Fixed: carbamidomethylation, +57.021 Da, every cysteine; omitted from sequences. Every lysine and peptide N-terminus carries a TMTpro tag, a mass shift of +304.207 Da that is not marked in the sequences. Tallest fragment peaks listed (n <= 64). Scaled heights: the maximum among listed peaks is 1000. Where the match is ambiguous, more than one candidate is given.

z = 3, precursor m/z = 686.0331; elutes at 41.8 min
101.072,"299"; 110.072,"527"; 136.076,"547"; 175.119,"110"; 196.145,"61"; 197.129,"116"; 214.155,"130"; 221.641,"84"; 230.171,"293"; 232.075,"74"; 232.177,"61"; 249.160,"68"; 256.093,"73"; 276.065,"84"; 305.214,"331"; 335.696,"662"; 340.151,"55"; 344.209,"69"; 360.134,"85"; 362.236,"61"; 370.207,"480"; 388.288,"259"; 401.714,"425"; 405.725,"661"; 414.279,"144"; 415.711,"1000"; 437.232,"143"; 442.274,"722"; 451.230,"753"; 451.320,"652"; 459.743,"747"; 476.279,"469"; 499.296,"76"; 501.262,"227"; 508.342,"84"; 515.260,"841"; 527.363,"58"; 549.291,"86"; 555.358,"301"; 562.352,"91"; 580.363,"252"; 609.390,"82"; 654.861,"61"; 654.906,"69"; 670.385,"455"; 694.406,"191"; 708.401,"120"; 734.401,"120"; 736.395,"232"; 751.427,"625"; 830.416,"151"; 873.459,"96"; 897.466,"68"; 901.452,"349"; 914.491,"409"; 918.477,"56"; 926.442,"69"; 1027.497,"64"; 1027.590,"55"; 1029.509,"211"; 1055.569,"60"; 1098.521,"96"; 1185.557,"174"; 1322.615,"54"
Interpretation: HIDCAQIYGNEK 99%
PTMs: only the fixed ones
Molecular formula: C77[13C]14H144N20[15N]4O27S
Calculated monoisotopic mass: 2055.0705 Da
Precursor error: +3.4 ppm
Explained intensity: 63%
Bond coverage: 11 of 11
Order not fixed by the main ion series: none
Marked peaks:
101.072,"299" (immonium Q); 110.072,"527" (immonium H); 136.076,"547" (immonium Y); 175.119,"110" (none); 196.145,"61" (none); 197.129,"116" (none); 214.155,"130" (none); 221.641,"84" (b1 2+); 230.171,"293" (none); 232.075,"74" (int CA); 232.177,"61" (none); 249.160,"68" (none); 256.093,"73" (none); 276.065,"84" (int DC); 305.214,"331" (whole tag); 335.696,"662" (b3 2+); 340.151,"55" (none); 344.209,"69" (none); 360.134,"85" (int CAQ); 362.236,"61" (none); 370.207,"480" (none); 388.288,"259" (none); 401.714,"425" (none); 405.725,"661" (none); 414.279,"144" (a1); 415.711,"1000" (b4 2+); 437.232,"143" (none); 442.274,"722" (b1); 451.230,"753" (b5 2+); 451.320,"652" (y1); 459.743,"747" (none); 476.279,"469" (none); 499.296,"76" (none); 501.262,"227" (none); 508.342,"84" (none); 515.260,"841" (b6 2+); 527.363,"58" (a2); 549.291,"86" (none); 555.358,"301" (b2); 562.352,"91" (y2-H2O); 580.363,"252" (y2); 609.390,"82" (none); 654.861,"61" (none); 654.906,"69" (none); 670.385,"455" (b3); 694.406,"191" (y3); 708.401,"120" (none); 734.401,"120" (y4-NH3); 736.395,"232" (none); 751.427,"625" (y4); 830.416,"151" (b4); 873.459,"96" (a5); 897.466,"68" (y5-NH3); 901.452,"349" (b5); 914.491,"409" (y5); 918.477,"56" (none); 926.442,"69" (none); 1027.497,"64" (none); 1027.590,"55" (none); 1029.509,"211" (b6); 1055.569,"60" (none); 1098.521,"96" (none); 1185.557,"174" (none); 1322.615,"54" (none)

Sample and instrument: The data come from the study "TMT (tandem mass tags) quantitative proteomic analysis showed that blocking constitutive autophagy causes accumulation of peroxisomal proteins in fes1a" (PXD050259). Organism(s): Arabidopsis thaliana. Conditions of this sample: material: seedlings; medium: MS solid medium. Digestion of the proteins employed trypsin. Spectra were acquired by HCD fragmentation; the instrument was Q Exactive HF.